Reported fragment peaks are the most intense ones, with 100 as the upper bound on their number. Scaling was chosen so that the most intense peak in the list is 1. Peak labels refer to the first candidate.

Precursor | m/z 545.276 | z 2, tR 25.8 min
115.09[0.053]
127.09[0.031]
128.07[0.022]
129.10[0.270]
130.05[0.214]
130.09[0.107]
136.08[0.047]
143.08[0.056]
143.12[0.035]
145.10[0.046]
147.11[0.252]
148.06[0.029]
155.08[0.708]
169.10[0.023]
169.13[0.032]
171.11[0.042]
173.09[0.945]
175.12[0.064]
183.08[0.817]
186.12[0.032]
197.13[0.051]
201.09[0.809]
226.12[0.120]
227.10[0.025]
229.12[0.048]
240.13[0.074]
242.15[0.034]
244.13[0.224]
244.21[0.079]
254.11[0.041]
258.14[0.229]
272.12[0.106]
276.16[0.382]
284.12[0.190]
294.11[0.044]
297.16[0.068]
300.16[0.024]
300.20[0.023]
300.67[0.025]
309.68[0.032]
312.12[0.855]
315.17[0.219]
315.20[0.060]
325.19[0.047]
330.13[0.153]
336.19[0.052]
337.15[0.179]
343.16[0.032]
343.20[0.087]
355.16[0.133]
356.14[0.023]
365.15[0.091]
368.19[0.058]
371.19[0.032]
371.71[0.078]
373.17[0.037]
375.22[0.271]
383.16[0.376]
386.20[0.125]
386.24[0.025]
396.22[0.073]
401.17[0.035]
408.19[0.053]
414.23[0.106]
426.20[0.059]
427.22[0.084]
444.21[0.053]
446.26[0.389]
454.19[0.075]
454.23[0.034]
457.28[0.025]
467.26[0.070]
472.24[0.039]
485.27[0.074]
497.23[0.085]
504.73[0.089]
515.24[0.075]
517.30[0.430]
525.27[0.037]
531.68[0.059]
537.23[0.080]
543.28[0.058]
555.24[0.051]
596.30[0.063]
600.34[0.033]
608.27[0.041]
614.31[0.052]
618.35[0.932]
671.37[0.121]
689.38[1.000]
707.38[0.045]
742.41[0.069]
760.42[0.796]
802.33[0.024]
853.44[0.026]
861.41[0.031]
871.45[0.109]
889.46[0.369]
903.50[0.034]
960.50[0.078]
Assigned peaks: 147.11 (y1), 276.16 (y2), 375.22 (y3), 446.26 (y4), 517.30 (y5), 618.35 (y6), 309.68 (y6 2+), 689.38 (y7), 760.42 (y8), 889.46 (y9), 960.50 (y10), 201.09 (b2), 330.13 (b3), 401.17 (b4), 129.10 (y1-H2O), 130.09 (y1-NH3), 258.14 (y2-H2O), 600.34 (y6-H2O), 300.67 (y6-H2O 2+), 671.37 (y7-H2O), 336.19 (y7-H2O 2+), 742.41 (y8-H2O), 371.71 (y8-H2O 2+), 871.45 (y9-H2O), 472.24 (y10-NH3 2+), 183.08 (b2-H2O), 312.12 (b3-H2O), 383.16 (b4-H2O), 454.19 (b5-H2O), 555.24 (b6-H2O), 173.09 (a2), 373.17 (a4), 115.09 (int. AA-CO), 143.08 (int. AA), 143.12 (int. AV-CO), 171.11 (int. AV), 226.12 (int. AAT-H2O), 229.12 (int. VE), 242.15 (int. AAV), 244.13 (int. AAT), 254.11 (int. AEA-H2O), 272.12 (int. AEA), 300.16 (int. AVE), 315.17 (int. AATA), 343.16 (int. AEAA), 343.20 (int. TAAV), 371.19 (int. AAVE)
Ranking:
1. EAEAATAAVEK (99%)
Explained intensity: 74%
Bonds covered: 10 of 10
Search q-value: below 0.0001
From protein: Variant sh3 domain containing protein (EHI_148050, C4LSX5)
Location: 146-156
Precursor neutral mass: 1088.537 Da
Order not fixed by the main ion series: none

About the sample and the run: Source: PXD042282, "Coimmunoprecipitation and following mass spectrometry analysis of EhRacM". The biological source of the sample is Entamoeba histolytica HM-1:IMSS. The sample: strain: HM-1:IMSS; material: trophozoites; genotype: HA-EhRacM overexpression; treatment: DSP crosslinking; medium: BIS medium; extract: anti-HA co-immunoprecipitation eluate. Proteolytic enzyme: trypsin. Instrument for these spectra: Orbitrap Fusion Lumos.